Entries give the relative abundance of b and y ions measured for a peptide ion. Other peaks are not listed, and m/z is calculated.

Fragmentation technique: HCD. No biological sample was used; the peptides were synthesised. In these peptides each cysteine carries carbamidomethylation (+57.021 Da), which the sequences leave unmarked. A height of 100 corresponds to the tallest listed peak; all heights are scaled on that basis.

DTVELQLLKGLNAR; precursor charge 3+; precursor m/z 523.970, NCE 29
'175.119' '2' y1, '217.082' '25' b2, '316.150' '2' b3, '329.703' '5' y6^2+, '360.199' '3' y3
'386.245' '3' y7^2+, '442.787' '5' y8^2+, '445.193' '2' b4, '473.283' '2' y4, '506.817' '13' y9^2+
'530.305' '32' y5, '563.359' '47' y10^2+, '627.880' '100' y11^2+, '658.399' '23' y6, '677.414' '86' y12^2+
'727.938' '2' y13^2+, '771.484' '16' y7, '884.568' '12' y8, '1012.626' '4' y9, '1125.710' '1' y10

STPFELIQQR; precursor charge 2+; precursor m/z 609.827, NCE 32
'175.119' '6' y1, '189.087' '10' b2, '303.178' '7' y2, '431.236' '22' y3, '467.261' '2' y7^2+
'515.788' '100' y8^2+, '544.320' '28' y4, '566.311' '2' y9^2+, '657.404' '32' y5, '786.447' '52' y6
'788.419' '3' b7, '933.515' '31' y7, '1030.568' '29' y8

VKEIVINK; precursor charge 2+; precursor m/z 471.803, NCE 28
'147.113' '9' y1, '228.171' '28' b2, '261.156' '29' y2, '357.213' '19' b3, '358.221' '2' y6^2+
'374.240' '22' y3, '422.269' '83' y7^2+, '470.297' '8' b4, '473.308' '22' y4, '569.366' '7' b5
'586.392' '25' y5, '682.450' '4' b6, '715.435' '100' y6, '796.493' '2' b7, '843.530' '11' y7

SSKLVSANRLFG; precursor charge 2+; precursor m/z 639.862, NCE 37
'175.071' '4' b2, '223.108' '2' y2, '303.166' '11' b3, '416.250' '29' b4, '472.270' '2' b9^2+
'492.293' '3' y4, '515.319' '5' b5, '552.830' '2' y10^2+, '596.346' '1' y11^2+, '606.336' '6' y5
'677.373' '15' y6, '764.405' '85' y7, '863.473' '100' y8, '943.532' '1' b9, '976.557' '67' y9
'1104.652' '4' y10

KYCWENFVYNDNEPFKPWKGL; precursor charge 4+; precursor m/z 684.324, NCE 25
'132.102' '1' y1, '317.218' '2' y3, '441.184' '4' b6^2+, '452.196' '3' b3, '486.787' '1' y8^2+
'514.718' '12' b7^2+, '536.600' '12' y13^3+, '564.253' '3' b8^2+, '569.623' '2' y14^3+, '600.350' '8' y5
'608.330' '3' y10^2+, '638.276' '3' b4, '665.843' '8' y11^2+, '722.865' '28' y12^2+, '767.318' '5' b5
'804.396' '100' y13^2+, '853.930' '23' y14^2+, '881.361' '18' b6, '927.465' '2' y15^2+, '972.567' '6' y8
'984.486' '1' y16^2+, '1028.429' '24' b7, '1127.498' '4' b8

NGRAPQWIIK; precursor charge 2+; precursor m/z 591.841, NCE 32
'147.113' '62' y1, '172.072' '1' b2, '260.197' '60' y2, '312.664' '8' b6^2+, '328.173' '8' b3
'373.281' '11' y3, '399.210' '7' b4, '405.704' '59' b7^2+, '462.246' '23' b8^2+, '518.788' '2' b9^2+
'534.819' '2' y9^2+, '559.360' '6' y4, '624.321' '62' b6, '784.472' '7' y6, '810.401' '100' b7
'855.509' '7' y7, '923.485' '92' b8, '1036.569' '31' b9

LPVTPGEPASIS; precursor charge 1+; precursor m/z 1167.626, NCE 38
'211.144' '100' b2, '219.134' '10' y2, '306.166' '10' y3, '310.213' '41' b3, '411.260' '74' b4
'474.256' '92' y5, '565.334' '5' b6, '694.377' '5' b7, '757.373' '15' y8